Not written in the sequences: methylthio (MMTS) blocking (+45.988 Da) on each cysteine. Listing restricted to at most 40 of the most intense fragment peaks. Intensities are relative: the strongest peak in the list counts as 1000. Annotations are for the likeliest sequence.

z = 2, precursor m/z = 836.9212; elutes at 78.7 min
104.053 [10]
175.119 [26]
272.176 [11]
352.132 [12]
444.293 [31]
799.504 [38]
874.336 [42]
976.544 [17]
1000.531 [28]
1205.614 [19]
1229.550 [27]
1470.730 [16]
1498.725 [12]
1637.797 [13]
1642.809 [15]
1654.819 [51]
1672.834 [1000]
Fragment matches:
175.12: y1 +R
444.29: y4 +VGL
799.50: y7 +LLE
352.13: b3 +GYM
874.34: b9
1229.55: b12 +LLE
1498.73: b15 +VGL
1205.61: y12-NH3
1470.73: a15
1672.83: precursor
104.05: Imm-M
ID: GYMVGSAADLLEVGLR + a sodium ion in place of a proton (+21.982 Da) (site open)
Certainty: 40%
Also possible: something else, 60%
Neutral mass: 1671.828 Da

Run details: Organism of origin: Acipenser baerii. Comparative proteomic study of eggs and ovarian fluid collected from the same five hormonally stimulated Siberian sturgeon females in the spawning season. The aim was to characterise the protein composition of both materials and identify differentially abundant proteins and their functions. Digestion: trypsin. The instrument was Orbitrap Exploris 480.